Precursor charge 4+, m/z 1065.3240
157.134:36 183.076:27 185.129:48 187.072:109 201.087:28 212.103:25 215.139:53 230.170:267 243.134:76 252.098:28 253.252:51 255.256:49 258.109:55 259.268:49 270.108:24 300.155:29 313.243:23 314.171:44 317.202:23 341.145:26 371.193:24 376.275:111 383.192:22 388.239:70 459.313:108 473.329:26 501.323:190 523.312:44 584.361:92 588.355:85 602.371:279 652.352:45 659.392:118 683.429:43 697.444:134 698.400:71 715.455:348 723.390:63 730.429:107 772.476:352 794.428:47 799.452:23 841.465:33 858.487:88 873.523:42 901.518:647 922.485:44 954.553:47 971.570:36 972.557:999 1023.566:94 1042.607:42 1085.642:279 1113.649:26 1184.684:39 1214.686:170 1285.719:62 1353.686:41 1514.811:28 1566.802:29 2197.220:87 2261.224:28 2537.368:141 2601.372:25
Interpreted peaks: y1 376.275; y2 523.312; y3 652.352; y4 723.390; y5 794.428; y6 922.485; y17 2261.224; y21 2601.372; b1 317.202; b2 388.239; b3 501.323; b4 602.371; b5 715.455; b6 772.476; b7 901.518; b8 972.557; b9 1085.642; b10 1214.686; b11 1285.719; y2-CH4SO 459.313; y3-CH4SO 588.355; y4-CH4SO 659.392; y5-CH4SO 730.429; y6-CH4SO 858.487; y7-CH4SO 971.570; y8-CH4SO 1042.607; y9-CH4SO 1113.649; y10-CH4SO 1184.684; y17-CH4SO 2197.220; y21-CH4SO 2537.368; b4-H2O 584.361; b5-H2O 697.444; b8-H2O 954.553; a3 473.329; a7 873.523; int AI-CO 157.134; int EA-H2O 183.076; int AI 185.129; int GE 187.072; int EA 201.087; int IT 215.139; int LE 243.134; int GEA 258.109; int IGE 300.155; int EAL 314.171; int PAGD 341.145; int IGEA 371.193; int DK[+229.1629]PL 683.429; int PAGDK[+229.1629] 698.400; intact tag 230.170
Peptide call: [+229.1629]-SAITIGEALEASALTPAGDK[+229.1629]PLDQSDAAAIQAAEM[+15.9949]K[+229.1629] (0.99)
Chemical formula: C175[13C]12H312N43[15N]3O63S; Monoisotopic mass: 4257.2659 Da; Precursor mass error: +0.2 ppm; Intensity explained: 92%; Bond coverage: 19 of 35; Taxon: Pisum sativum

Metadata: organism=Lathyrus oleraceus subsp. oleraceus. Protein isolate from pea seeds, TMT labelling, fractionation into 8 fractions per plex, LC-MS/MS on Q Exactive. Sample details: material: seed protein isolate. Protein digestion was performed with trypsin. The spectra were recorded on Q Exactive.